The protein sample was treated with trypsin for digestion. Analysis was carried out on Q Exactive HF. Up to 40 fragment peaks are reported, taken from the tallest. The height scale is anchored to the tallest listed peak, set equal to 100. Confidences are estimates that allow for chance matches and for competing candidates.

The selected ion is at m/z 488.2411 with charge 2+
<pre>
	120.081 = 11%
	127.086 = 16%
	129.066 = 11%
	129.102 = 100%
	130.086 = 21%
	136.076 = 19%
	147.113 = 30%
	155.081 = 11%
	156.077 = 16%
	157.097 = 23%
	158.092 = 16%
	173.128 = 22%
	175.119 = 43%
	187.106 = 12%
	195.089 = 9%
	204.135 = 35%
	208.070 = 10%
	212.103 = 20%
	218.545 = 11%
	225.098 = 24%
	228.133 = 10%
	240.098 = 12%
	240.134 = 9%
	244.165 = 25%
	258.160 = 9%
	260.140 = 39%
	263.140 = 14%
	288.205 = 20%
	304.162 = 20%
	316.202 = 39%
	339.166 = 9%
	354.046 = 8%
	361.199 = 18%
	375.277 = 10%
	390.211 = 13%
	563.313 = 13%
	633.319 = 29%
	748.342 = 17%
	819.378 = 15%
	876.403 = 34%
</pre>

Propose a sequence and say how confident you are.
VGAESVEER - 99%

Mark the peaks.
* 175.119 = y_1
* 304.162 = y_2
* 748.342 = y_6
* 819.378 = y_7
* 876.403 = y_8
* 157.097 = b_2
* 228.133 = b_3
* 158.092 = y_1-17
* 339.166 = b_4-18
* 129.102 = a_2